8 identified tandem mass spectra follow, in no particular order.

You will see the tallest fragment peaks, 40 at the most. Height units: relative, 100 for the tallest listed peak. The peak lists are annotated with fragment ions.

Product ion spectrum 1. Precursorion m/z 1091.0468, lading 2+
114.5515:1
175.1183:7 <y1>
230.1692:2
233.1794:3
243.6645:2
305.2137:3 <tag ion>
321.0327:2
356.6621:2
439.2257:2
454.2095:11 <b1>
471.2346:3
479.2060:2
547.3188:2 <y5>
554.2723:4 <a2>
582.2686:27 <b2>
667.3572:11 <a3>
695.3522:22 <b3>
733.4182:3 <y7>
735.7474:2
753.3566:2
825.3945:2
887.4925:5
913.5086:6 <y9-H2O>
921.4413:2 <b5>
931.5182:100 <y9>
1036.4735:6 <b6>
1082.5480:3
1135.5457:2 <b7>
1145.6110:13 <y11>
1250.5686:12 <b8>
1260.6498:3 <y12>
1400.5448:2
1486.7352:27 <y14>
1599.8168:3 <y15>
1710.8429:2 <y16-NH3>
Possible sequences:
* [+304.2071]-C[+45.9877]QLPEDVDPTSVTSALR [0.90]

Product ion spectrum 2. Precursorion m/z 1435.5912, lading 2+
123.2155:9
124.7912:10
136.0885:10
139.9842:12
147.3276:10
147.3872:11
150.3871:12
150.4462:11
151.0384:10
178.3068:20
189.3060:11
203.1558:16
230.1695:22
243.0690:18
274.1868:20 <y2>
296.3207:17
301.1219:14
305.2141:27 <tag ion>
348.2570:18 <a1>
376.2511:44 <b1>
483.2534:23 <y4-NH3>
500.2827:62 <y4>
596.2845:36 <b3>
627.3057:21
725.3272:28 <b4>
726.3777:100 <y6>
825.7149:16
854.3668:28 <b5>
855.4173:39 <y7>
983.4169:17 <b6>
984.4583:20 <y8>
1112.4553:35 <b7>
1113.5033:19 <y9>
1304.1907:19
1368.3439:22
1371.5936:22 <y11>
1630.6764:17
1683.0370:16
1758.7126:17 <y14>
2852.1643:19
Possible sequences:
* [+304.2071]-AC[+45.9877]AEEEEEEEEEEEEPEPERV [0.90]

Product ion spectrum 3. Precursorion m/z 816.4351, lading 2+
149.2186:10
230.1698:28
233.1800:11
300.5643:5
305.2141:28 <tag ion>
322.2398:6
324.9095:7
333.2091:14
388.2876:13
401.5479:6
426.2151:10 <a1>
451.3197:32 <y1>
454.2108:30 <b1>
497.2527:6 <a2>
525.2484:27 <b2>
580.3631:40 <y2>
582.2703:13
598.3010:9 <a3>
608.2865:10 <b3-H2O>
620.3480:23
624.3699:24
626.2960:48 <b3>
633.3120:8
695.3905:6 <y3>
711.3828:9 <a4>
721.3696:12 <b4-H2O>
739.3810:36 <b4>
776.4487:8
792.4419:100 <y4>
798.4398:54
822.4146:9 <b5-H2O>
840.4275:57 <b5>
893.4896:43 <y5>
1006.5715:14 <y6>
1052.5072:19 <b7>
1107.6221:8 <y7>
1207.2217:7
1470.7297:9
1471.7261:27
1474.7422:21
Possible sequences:
* [+304.2071]-C[+45.9877]ATITPDEK[+304.2071] [0.90]

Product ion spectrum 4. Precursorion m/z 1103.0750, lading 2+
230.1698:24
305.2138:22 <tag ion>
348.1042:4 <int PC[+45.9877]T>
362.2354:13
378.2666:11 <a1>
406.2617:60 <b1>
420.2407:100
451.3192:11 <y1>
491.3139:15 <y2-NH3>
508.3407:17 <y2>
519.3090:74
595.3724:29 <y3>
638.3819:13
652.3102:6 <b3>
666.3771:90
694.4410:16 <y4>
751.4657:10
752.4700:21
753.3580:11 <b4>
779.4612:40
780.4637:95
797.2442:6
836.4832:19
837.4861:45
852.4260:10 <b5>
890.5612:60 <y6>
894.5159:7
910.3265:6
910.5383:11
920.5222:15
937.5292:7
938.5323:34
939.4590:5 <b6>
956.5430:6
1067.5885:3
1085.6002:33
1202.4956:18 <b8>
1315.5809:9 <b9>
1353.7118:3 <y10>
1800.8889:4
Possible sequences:
* [+304.2071]-TPC[+45.9877]TVSC[+45.9877]NIPVVSGK[+304.2071] [0.90]

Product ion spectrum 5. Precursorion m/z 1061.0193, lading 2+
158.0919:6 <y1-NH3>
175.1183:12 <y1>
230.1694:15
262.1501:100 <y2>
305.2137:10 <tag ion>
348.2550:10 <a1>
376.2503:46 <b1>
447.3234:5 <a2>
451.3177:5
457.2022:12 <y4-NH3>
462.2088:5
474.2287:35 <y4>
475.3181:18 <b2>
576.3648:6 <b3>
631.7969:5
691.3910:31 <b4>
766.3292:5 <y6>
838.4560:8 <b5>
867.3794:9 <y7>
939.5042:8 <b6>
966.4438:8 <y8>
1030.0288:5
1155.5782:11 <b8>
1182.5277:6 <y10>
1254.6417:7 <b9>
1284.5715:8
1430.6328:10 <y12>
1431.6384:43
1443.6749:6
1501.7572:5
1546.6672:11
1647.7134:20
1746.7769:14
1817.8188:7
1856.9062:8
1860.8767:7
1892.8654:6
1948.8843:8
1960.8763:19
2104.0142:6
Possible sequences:
* [TMTpro]-AVTDFTSEVTYEPDSR [0.99]

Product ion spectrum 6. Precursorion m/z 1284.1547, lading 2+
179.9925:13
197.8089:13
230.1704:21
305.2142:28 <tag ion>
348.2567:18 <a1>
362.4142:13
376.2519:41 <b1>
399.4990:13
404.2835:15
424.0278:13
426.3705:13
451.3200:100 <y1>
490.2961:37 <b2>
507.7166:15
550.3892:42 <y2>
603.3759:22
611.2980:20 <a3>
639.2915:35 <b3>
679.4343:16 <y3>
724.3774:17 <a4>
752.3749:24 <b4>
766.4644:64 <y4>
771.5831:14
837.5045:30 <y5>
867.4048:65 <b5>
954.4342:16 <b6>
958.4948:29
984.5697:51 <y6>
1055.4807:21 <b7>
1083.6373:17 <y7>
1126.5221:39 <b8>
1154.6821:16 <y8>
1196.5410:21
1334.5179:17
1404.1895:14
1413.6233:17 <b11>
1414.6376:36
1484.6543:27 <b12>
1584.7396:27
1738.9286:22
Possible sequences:
* [+304.2071]-ANC[+45.9877]IDSTASAEAVFASEVK[+304.2071] [0.90]

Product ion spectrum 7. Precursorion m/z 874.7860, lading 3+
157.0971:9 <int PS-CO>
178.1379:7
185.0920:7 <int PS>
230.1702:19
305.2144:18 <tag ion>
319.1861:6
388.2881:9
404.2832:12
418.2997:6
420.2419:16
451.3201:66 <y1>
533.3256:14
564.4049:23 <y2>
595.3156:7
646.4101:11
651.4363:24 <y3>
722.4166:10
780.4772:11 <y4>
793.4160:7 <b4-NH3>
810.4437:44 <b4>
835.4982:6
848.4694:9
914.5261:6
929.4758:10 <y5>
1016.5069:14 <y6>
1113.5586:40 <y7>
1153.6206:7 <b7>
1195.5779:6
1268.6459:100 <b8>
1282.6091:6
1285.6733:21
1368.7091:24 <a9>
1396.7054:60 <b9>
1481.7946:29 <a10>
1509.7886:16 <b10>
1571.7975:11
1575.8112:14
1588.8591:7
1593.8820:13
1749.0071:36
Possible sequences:
* [+304.2071]-RYADLTEDQLPSC[+45.9877]ESLK[+304.2071] [0.90]

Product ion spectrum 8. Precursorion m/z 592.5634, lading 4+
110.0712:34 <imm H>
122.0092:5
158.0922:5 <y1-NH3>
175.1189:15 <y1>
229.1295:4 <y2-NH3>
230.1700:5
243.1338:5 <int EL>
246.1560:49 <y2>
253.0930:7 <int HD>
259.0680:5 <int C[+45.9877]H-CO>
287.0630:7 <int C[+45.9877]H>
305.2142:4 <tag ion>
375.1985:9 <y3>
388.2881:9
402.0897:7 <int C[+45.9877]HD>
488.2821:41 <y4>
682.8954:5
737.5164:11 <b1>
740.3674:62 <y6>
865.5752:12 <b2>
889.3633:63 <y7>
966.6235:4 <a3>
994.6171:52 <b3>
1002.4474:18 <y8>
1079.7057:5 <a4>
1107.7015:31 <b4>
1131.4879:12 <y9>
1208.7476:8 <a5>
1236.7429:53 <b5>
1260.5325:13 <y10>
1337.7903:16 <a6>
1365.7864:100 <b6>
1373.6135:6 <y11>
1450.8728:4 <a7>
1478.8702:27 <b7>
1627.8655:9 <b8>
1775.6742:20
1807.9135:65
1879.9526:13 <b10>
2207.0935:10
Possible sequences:
* [+304.2071]-K[+304.2071]QELEEIC[+45.9877]HDLEAR [0.90]

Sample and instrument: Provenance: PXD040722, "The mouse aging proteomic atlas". The sample originates from Mus musculus. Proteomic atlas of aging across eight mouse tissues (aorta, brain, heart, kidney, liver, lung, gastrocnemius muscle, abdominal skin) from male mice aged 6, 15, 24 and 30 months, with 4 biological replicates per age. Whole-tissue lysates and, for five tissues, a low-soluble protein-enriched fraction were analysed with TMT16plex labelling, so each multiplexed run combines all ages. Protease: trypsin. For these measurements the instrument was Orbitrap Fusion Lumos.